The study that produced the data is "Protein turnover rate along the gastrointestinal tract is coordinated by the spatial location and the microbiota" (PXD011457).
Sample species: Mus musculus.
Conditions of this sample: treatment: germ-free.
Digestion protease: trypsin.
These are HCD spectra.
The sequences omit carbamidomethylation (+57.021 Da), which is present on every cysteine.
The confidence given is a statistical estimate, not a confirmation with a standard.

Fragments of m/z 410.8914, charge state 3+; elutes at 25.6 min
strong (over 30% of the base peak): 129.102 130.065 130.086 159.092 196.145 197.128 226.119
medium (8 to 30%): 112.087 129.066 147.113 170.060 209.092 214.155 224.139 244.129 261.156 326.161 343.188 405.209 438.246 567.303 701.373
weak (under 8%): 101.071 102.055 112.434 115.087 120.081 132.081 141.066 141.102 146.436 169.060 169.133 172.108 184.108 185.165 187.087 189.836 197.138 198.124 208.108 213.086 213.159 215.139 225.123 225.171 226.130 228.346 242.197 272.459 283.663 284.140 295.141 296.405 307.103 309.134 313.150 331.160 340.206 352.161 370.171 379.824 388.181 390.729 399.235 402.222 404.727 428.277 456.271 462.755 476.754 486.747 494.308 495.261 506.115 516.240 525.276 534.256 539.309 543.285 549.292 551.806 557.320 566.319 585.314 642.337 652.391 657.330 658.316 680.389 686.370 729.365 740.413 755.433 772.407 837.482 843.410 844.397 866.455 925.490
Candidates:
1. QIWRIEGSNK (high)
Calculated monoisotopic mass: 1229.6517 Da
Precursor error: +0.6 ppm
Intensity explained: 45%
Bonds covered: 7 of 9
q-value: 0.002
From protein: Gelsolin (Gsn, P13020)
Residues: 446-455
Peak assignments: {"a(1)": 101.07, "imm E": 102.06, "imm R-NH3": 112.09, "y(1)-H2O": 129.10, "y(1)-NH3": 130.09, "y(1)": 147.11, "imm W": 159.09, "a(2)": 214.16, "b(2)-H2O": 224.14, "b(2)-NH3": 225.12, "y(2)-NH3": 244.13, "y(2)": 261.16, "b(4)-H2O²⁺": 283.66, "y(3)-NH3": 331.16, "b(5)-H2O²⁺": 340.21, "y(4)-NH3": 388.18, "internal-RIE": 399.24, "y(7)²⁺": 402.22, "b(6)-H2O²⁺": 404.73, "y(4)": 405.21, "internal-IWR": 456.27, "b(8)-H2O²⁺": 476.75, "y(8)-NH3²⁺": 486.75, "y(8)²⁺": 495.26, "y(5)-H2O": 516.24, "y(5)": 534.26, "y(9)-NH3²⁺": 543.29, "y(9)²⁺": 551.81, "b(4)-H2O": 566.32, "b(4)-NH3": 567.30, "internal-WRIE": 585.31, "b(5)-NH3": 680.39, "b(7)-NH3": 866.46}